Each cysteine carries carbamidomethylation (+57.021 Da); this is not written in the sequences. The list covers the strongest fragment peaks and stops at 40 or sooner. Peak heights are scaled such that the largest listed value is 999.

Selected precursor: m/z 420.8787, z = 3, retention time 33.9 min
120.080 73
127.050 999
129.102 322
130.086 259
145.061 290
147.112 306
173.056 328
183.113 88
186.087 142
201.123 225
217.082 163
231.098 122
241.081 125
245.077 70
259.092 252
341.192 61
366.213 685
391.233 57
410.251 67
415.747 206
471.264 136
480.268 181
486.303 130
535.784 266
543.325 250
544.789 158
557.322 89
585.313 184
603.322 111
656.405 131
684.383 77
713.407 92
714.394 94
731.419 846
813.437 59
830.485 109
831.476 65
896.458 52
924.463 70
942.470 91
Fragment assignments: y1 +K (147.112), y3 +PF (391.233), y6 +PRS (731.419), y6^2 (366.213), y7 +V (830.485), y7^2 (415.747), y8^2 +E (480.268), y9^2 +E (544.789), b2 +GD (173.056), y1-H2O (129.102), y1-NH3 (130.086), y6-H2O (713.407), y6-NH3 (714.394), y8-H2O^2 (471.264), y9-H2O^2 (535.784), a2 (145.061), internal DE-CO (217.082), internal EE-CO (231.098), internal EE-H2O (241.081), internal DE (245.077), internal EE (259.092), internal PRS (341.192), internal PRSPF (585.313), Imm-F (120.080)
Likeliest peptide: GDEEVPRSPFK - very strong, 99%
Chemical formula: C55H85N15O19; Precursor error: -0.3 ppm; Matched intensity: 67%; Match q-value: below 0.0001; Protein: Filamin-A (FLNA, P21333); Position in protein: 1526-1536; Organism: Homo sapiens; Neutral mass: 1259.614 Da; Specificity: one end was not made by the enzyme

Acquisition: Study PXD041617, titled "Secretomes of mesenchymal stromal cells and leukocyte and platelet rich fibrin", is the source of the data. The sample was sourced from Homo sapiens. The sample: material: L-PRF conditioned medium; extract: conditioned medium, 3 kDa ultrafiltration. The proteins had been digested by trypsin. Instrument used: LTQ Orbitrap Elite. Fragmentation used: HCD.